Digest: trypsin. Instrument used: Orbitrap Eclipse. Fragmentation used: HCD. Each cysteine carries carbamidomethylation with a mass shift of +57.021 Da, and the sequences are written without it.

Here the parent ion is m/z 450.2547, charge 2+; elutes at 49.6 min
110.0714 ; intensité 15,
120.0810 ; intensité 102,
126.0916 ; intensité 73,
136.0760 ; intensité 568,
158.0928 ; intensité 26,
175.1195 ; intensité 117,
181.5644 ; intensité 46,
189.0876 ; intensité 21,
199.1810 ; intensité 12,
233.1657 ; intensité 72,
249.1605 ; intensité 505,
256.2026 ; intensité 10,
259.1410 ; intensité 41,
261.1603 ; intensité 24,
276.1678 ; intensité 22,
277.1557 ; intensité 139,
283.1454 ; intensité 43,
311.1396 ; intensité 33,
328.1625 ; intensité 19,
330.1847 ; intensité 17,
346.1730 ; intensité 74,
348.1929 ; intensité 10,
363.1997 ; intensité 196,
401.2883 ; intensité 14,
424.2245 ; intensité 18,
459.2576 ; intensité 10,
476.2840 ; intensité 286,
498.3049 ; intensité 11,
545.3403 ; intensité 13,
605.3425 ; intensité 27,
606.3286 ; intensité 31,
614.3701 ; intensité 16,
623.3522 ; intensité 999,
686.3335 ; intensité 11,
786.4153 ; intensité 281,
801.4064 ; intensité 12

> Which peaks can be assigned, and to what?
- y1, 175.1195
- y2, 276.1678
- y3, 363.1997
- y4, 476.2840
- y5, 623.3522
- y6, 786.4153
- b2, 277.1557
- b3, 424.2245
- y1-NH3, 158.0928
- y3-NH3, 346.1730
- y4-NH3, 459.2576
- y5-H2O, 605.3425
- b5-H2O, 606.3286
- a2, 249.1605
- internal-ST, 189.0876
- internal-FI-CO, 233.1657
- internal-FI, 261.1603
- internal-YF-CO, 283.1454
- internal-YF, 311.1396
- internal-FIS-H2O, 330.1847
- internal-FIS, 348.1929
- imm(F), 120.0810
- imm(Y), 136.0760

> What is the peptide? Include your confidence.
LYFISTR - almost certain, 99%